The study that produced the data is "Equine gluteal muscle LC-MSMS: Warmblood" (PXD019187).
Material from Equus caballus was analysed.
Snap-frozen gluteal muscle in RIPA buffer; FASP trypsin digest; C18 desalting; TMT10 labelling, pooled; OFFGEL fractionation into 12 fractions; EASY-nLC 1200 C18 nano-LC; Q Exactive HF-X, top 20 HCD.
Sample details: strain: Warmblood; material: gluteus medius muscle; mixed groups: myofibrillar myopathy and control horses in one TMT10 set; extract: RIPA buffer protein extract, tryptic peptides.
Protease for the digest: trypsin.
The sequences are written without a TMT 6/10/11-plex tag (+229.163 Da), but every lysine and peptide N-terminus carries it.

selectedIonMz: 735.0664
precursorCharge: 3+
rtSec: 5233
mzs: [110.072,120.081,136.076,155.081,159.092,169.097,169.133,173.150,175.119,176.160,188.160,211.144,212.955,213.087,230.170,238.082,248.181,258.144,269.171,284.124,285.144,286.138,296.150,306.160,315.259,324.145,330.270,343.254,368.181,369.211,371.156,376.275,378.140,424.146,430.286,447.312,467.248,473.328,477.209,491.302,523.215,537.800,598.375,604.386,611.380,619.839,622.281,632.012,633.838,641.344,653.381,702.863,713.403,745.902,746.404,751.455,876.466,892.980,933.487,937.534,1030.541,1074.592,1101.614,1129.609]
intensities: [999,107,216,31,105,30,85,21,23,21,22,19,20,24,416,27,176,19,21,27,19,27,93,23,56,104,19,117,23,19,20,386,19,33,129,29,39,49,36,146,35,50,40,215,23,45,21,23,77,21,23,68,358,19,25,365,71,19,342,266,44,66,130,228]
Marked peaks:
m/z 376.275: y1
m/z 491.302: y2
m/z 604.386: y3
m/z 751.455: y4
m/z 937.534: y5
m/z 1074.592: y6
m/z 537.800: y6(2+)
m/z 745.902: y10(2+)
m/z 343.254: b1
m/z 430.286: b2
m/z 598.375: b4
m/z 713.403: b5
m/z 876.466: b6
m/z 933.487: b7
m/z 1030.541: b8
m/z 1129.609: b9
m/z 633.838: b10(2+)
m/z 315.259: a1
m/z 1101.614: a9
m/z 155.081: int GP
m/z 169.097: int PA
m/z 284.124: int PAD
m/z 296.150: int HW-CO
m/z 324.145: int HW
m/z 371.156: int SPAD
m/z 110.072: immonium H
m/z 120.081: immonium F
m/z 136.076: immonium Y
m/z 159.092: immonium W
m/z 230.170: tag ion
m/z 746.404: y10(2+) 13C
Suggested sequence: ISPADYGPVHWFLDK, 99%
Monoisotopic mass: 2202.1879 Da | Share of listed intensity explained: 83% | Cleavages seen: 13 of 14 | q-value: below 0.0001 | Observed mass: 2202.177 Da